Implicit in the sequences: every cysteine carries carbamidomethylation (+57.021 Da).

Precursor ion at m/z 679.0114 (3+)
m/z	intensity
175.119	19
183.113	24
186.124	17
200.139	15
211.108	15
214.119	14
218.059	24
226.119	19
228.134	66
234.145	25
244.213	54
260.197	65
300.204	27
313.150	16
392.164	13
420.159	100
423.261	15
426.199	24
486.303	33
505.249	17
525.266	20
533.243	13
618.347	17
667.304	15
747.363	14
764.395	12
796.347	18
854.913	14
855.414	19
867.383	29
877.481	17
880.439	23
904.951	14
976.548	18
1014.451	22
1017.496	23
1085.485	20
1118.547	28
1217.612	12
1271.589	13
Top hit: INVNTFEVTHFDSPSLSK
Reliability: confident
Competing matches: n/a
Formula: C91H139N23O30
Monoisotopic mass: 2034.0058 Da
Protein match: Protein kinase, putative (EHI_140330, C4M481)
Organism: Entamoeba histolytica
Order taken from the database: I1-N2, N4-T5, F6-E7, F11-D12, S13-L16, S17-K18
Labelled peaks:
| m/z | ion |
|---|---|
| 234.145 | y2 |
| 618.347 | y6 |
| 880.439 | y8 |
| 1017.496 | y9 |
| 1118.547 | y10 |
| 1217.612 | y11 |
| 747.363 | y13++ |
| 854.913 | y15++ |
| 228.134 | b2 |
| 211.108 | b2-NH3 |
| 525.266 | b5-NH3 |
| 200.139 | a2 |
| 855.414 | y15++ M+1 |

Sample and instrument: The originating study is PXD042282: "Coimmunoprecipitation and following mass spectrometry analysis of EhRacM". The analysed material came from Entamoeba histolytica HM-1:IMSS. Conditions of this sample: strain: HM-1:IMSS; material: trophozoites; genotype: HA-EhRacM overexpression; treatment: DSP crosslinking; medium: BIS medium; extract: anti-HA co-immunoprecipitation eluate. The digesting enzyme was trypsin. The mass spectrometer used for acquisition was Orbitrap Fusion Lumos.